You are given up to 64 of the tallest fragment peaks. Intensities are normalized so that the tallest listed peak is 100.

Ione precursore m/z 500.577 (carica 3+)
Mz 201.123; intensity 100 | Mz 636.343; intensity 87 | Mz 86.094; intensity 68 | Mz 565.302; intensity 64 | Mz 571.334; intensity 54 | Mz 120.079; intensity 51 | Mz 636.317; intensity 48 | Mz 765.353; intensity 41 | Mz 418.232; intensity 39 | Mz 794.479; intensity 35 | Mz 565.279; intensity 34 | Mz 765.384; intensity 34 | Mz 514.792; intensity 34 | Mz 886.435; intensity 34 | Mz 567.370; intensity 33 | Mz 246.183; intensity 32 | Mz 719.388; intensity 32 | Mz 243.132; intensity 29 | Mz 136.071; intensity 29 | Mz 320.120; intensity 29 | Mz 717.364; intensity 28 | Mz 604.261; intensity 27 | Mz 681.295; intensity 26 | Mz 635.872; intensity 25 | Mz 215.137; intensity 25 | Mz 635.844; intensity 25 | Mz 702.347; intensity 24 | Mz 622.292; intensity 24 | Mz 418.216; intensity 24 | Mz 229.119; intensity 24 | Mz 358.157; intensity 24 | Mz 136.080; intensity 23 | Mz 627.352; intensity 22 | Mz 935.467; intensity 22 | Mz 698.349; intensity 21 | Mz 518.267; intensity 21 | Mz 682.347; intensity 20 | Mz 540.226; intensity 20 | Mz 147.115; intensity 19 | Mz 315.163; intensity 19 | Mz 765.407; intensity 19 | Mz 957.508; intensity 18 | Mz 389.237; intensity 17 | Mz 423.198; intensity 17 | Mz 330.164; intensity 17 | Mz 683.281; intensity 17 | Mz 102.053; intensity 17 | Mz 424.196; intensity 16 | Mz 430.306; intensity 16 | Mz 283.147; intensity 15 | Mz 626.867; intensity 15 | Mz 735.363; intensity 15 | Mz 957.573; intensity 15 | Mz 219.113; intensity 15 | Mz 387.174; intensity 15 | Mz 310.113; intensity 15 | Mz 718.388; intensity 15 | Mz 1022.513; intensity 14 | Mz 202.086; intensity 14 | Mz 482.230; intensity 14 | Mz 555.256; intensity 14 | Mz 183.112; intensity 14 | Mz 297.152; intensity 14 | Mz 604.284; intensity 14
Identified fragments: {"y1": 147.115, "y2": 246.183, "y4": 418.232, "y5": 565.302, "y5 2+": 283.147, "y6": 636.343, "y7": 765.384, "y9": 935.467, "y10": 1022.513, "b2": 202.086, "b3": 315.163, "b6": 622.292, "b7": 735.363, "b3-H2O": 297.152, "b6-H2O": 604.261, "b7-H2O": 717.364, "imm L/I": 86.094, "imm F": 120.079}
Candidate: NSIYSGLEAFGDVK
P(correct): 99%
Mods: none | Elemental formula: C67H102N16O23 | Intensity explained: 34% | Cleavages seen: 11 of 13 | Precursor neutral mass: 1498.709 Da | Order taken from the database: N1-S2, G11-D12

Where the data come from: The sample comes from Homo sapiens. Digestion was done with trypsin. MS used: TripleTOF 5600.